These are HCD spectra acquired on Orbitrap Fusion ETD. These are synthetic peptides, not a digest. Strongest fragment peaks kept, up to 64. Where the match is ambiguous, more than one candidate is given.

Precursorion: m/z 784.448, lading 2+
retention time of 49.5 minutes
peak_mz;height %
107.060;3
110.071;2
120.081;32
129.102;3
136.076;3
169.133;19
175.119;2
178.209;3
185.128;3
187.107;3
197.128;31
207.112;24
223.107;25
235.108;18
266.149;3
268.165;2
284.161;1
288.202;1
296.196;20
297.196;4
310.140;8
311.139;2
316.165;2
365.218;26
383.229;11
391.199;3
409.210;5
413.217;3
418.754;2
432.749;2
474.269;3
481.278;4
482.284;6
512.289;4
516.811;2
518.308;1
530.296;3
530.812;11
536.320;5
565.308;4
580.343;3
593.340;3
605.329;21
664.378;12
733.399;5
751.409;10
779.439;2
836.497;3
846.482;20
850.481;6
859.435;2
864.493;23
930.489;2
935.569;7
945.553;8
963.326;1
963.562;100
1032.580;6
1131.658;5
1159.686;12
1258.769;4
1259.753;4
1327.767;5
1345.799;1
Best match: IALTHGASLVPVVSFG - very strong, 99%
Chemical formula: C73H118N18O20
Calculated monoisotopic mass: 1566.8770 Da
Matched intensity: 83%
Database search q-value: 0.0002
Neutral mass: 1566.881 Da
Termini: one end was not made by the enzyme
Stretches of unproven order: I1-A2, L3-H5, F15-G16
Fragment ions:
b10+ 963.56
immonium F 120.08
internal VP 197.13
y2+ 223.11
internal SF-CO 207.11
b9+ 864.49
y6+ 605.33
internal VPV 296.20
b9-H2O+ 846.48
internal VP-CO 169.13
internal SF 235.11
b12+ 1159.69
b7+ 664.38
internal PVVS 383.23
b11++ 530.81
b8+ 751.41
y3+ 310.14
b10-H2O+ 945.55
a10+ 935.57
y11+ 1032.58
b10++ 482.28
b8-H2O+ 733.40
y4+ 409.21
b14-H2O+ 1327.77
b5+ 536.32
internal VPV M+1 297.20
b12++ 580.34
a9+ 836.50
b2+ 185.13
internal VS 187.11
internal PVVSF 530.30
b6+ 593.34
y4-H2O+ 391.20
y3+ M+1 311.14
immonium H 110.07
b9++ 432.75
b5-H2O+ 518.31